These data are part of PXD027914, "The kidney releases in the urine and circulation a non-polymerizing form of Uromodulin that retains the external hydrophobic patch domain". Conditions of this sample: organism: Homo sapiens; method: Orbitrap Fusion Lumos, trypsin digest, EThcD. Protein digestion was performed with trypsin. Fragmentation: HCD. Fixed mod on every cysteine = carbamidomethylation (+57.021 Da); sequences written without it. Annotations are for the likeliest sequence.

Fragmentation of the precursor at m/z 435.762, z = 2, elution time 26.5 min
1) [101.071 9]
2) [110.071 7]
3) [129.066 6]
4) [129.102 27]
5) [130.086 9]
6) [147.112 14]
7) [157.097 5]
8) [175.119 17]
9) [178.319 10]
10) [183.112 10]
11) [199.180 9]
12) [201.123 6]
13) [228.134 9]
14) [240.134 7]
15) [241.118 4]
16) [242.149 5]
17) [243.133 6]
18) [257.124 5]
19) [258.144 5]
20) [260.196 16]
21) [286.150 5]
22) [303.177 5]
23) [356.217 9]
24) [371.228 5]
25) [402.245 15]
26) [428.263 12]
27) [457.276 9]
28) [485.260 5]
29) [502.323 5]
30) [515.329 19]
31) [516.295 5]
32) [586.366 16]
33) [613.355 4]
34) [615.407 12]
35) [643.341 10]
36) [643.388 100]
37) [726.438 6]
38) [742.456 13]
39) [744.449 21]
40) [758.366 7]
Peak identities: {"175.119": "y1 +R", "303.177": "y2 +Q", "402.245": "y3 +V", "515.329": "y4 +L", "586.366": "y5 +A", "643.388": "y6 +G", "742.456": "y7 +V", "129.066": "b2 +GA", "228.134": "b3 +V", "286.150": "y2-NH3", "101.071": "a2", "129.102": "internal-VG-CO", "157.097": "internal-VG", "242.149": "internal-GAL"}
Putative peptide: GAVGALVQR
Chance of being right: 99%
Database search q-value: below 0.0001
Neutral mass: 869.509 Da
Stretches of unproven order: G1-A2